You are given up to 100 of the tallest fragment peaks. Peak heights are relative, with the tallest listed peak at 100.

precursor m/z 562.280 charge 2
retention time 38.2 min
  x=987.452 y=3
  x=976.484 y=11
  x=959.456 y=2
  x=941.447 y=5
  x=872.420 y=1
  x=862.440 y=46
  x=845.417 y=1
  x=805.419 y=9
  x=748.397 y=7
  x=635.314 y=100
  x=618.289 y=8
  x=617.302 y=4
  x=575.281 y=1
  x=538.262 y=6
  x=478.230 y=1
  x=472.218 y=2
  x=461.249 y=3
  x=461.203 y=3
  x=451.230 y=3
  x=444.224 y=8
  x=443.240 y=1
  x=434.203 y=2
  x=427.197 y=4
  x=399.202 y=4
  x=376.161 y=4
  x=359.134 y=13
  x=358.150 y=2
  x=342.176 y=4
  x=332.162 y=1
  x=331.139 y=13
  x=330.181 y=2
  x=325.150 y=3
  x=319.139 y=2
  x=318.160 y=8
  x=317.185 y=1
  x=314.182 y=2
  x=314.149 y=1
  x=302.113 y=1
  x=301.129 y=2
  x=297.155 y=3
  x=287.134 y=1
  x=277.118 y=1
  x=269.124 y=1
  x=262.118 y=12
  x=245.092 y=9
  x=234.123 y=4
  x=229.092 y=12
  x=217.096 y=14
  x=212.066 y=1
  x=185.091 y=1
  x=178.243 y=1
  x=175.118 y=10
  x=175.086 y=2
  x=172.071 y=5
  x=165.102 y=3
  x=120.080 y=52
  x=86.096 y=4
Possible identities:
1. FNGGLPSFER: confident, 99%
Mods: none
Molecular formula: C51H74N14O15
Monoisotopic mass: 1122.5458 Da
Termini: one end was not made by the enzyme
Marked peaks: 86.10 [immonium L/I], 120.08 [immonium F], 172.07 [NG internal], 175.12 [y1], 185.09 [PS internal], 229.09 [NGG internal], 234.12 [a2], 245.09 [b2-NH3], 262.12 [b2], 277.12 [FE internal], 287.13 [y2-NH3], 301.13 [b3-H2O], 302.11 [b3-NH3], 314.15 [PSF-H2O internal], 318.16 [y5^2+], 319.14 [b3], 332.16 [PSF internal], 342.18 [NGGL internal], 358.15 [b4-H2O], 359.13 [b4-NH3], 376.16 [b4], 434.20 [y3-NH3], 451.23 [y3], 461.20 [PSFE internal], 472.22 [b5-NH3], 538.26 [y4], 617.30 [y5-H2O], 618.29 [y5-NH3], 635.31 [y5], 748.40 [y6], 805.42 [y7], 845.42 [y8-NH3], 862.44 [y8], 959.46 [y9-NH3], 976.48 [y9]

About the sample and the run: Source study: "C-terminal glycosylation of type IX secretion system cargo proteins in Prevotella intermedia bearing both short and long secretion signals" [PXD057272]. Organism(s): Prevotella intermedia ATCC 25611 = DSM 20706. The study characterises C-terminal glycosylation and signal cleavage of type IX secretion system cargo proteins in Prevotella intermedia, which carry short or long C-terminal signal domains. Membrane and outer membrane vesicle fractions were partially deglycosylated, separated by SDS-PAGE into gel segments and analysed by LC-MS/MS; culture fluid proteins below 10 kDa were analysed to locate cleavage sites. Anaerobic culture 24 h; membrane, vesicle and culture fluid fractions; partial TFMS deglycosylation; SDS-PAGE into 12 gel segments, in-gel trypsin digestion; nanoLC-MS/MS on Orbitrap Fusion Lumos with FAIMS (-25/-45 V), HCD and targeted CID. Experimental condition: strain: ATCC 25611; medium: brain-heart infusion and tryptic soy broth with hemin, vitamin K and cysteine; time: 24 h growth. The protease used was trypsin. Note that the instrument was Orbitrap Fusion Lumos.